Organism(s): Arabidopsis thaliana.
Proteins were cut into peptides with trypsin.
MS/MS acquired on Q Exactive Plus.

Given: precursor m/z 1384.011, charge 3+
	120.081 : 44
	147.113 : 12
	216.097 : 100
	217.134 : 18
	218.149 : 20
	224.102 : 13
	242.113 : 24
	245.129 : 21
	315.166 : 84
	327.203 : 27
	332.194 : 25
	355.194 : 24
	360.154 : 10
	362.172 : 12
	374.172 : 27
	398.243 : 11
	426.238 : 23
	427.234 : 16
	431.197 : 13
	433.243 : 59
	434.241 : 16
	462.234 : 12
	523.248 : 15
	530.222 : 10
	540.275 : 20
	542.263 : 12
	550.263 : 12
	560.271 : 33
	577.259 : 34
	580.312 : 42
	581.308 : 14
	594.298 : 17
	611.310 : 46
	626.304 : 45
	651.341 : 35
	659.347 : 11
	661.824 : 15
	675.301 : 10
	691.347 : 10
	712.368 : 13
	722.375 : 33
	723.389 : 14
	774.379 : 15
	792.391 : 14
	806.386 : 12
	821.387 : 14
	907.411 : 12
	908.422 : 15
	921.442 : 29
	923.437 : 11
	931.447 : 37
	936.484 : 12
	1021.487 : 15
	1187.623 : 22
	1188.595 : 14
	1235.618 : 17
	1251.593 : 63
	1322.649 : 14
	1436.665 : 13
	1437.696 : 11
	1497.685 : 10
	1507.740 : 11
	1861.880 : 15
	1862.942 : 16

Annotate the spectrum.
147.113 is y1; 218.149 is y2; 332.194 is y3; 433.243 is y4; 580.312 is y5; 651.341 is y6; 722.375 is y7; 936.484 is y9; 542.263 is y10(2+); 1251.593 is y12; 626.304 is y12(2+); 1322.649 is y13; 661.824 is y13(2+); 1436.665 is y14; 1507.740 is y15; 1861.880 is y19; 931.447 is y19(2+); 216.097 is b2; 315.166 is b3; 462.234 is b4; 577.259 is b5; 821.387 is b7; 908.422 is b8; 1021.487 is b9; 1235.618 is b11; 1497.685 is b13; 434.241 is a4; 217.134 is internal PF-CO; 224.102 is internal PSG-H2O; 242.113 is internal PSG; 245.129 is internal PF; 355.194 is internal PSGL; 360.154 is internal FDP; 362.172 is internal VFD; 374.172 is internal PFE; 540.275 is internal PSGLAN; 560.271 is internal PFSLD; 691.347 is internal PFEGFL; 120.081 is imm(F)

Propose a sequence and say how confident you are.
TNVFDPFSLDVFDPFEGFLTPSGLANAPAM[Oxidation]DVAAFTNAK
Confidence in the match: 90%

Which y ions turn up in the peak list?
y1, y2, y3, y4, y5, y6, y7, y9, y10, y12, y13, y14, y15 and y19.

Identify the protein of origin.
17.6 kDa class I heat shock protein 3 (HSP17.6C, P13853), residues 13 to 51.

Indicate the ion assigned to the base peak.
The ion b2 accounts for m/z 216.097: the first 2 residues (TN), charge 1+.